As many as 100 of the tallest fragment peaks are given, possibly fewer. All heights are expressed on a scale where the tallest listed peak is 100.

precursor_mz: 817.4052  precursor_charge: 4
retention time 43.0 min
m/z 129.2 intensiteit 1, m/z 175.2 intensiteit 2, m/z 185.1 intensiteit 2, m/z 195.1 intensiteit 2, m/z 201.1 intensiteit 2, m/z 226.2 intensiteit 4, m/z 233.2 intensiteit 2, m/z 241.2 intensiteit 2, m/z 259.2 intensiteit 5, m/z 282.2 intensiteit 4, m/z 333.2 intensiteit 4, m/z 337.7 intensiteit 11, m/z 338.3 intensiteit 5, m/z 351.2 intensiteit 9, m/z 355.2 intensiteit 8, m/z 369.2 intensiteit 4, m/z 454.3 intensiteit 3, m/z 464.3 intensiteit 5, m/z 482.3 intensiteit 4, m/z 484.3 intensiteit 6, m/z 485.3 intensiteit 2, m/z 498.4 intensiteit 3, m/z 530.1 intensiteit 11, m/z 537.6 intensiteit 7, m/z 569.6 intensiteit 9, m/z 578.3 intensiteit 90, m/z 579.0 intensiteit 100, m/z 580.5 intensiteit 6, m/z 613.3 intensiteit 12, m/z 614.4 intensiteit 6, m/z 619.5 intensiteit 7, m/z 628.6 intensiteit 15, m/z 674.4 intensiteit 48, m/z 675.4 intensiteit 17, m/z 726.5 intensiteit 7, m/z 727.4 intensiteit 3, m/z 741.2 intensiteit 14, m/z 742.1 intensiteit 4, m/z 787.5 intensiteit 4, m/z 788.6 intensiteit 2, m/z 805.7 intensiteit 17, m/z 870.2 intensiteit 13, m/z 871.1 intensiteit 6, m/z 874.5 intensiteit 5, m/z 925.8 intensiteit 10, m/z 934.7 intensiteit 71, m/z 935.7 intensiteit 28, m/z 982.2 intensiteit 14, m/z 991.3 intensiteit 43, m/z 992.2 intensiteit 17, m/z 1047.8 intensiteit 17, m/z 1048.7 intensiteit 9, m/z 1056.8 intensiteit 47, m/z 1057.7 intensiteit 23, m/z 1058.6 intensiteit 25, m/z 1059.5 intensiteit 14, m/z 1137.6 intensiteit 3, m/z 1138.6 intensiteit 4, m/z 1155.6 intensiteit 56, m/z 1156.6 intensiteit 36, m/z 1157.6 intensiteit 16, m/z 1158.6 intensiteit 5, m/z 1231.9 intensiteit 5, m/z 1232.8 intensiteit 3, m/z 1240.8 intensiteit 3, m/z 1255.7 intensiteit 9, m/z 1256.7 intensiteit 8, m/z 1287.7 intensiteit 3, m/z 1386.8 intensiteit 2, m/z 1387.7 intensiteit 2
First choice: VRIEAENEKSVPQEEEIMPPSSLPSNNSR - 99%
Mods: none | Formula: C136H224N40O51S | Intensity explained: 69% | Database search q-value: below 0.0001 | Protein match: Fragile X messenger ribonucleoprotein 1 (Fmr1, P35922) | Location: 316-344 | Organism: Mus musculus | Neutral mass: 3265.592 Da
Peak identities: 175.2 -> y1, 337.7 -> y6 2+, 351.2 -> b3-H2O, 369.2 -> b3, 498.4 -> b4, 530.1 -> y10 2+, 578.3 -> y11 2+, 579.0 -> b10 2+, 628.6 -> b11 2+, 674.4 -> y6, 675.4 -> y6 M+1, 741.2 -> b13 2+, 787.5 -> y7, 788.6 -> y7 M+1, 805.7 -> b14 2+, 870.2 -> b15 2+, 874.5 -> y8, 925.8 -> b16-H2O 2+, 934.7 -> b16 2+, 982.2 -> b17-H2O 2+, 991.3 -> b17 2+, 1056.8 -> b18 2+ or y28 3+, 1058.6 -> y10, 1059.5 -> y10 M+1, 1137.6 -> y11-H2O, 1155.6 -> y11, 1240.8 -> b22 2+, 1255.7 -> b11, 1256.7 -> b11 M+1

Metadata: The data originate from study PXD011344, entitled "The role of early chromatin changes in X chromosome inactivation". Sample organism: Mus musculus. Experimental condition: strain: TX1072 female embryonic stem cell line or derived clone; material: embryonic stem cell nuclear extract; extract: anti-FLAG immunoprecipitation, on-bead digest. Digestion enzyme: trypsin. Recorded with HCD fragmentation (instrument: Orbitrap Fusion). MS2 resolution: low (0.5 m/z tolerance).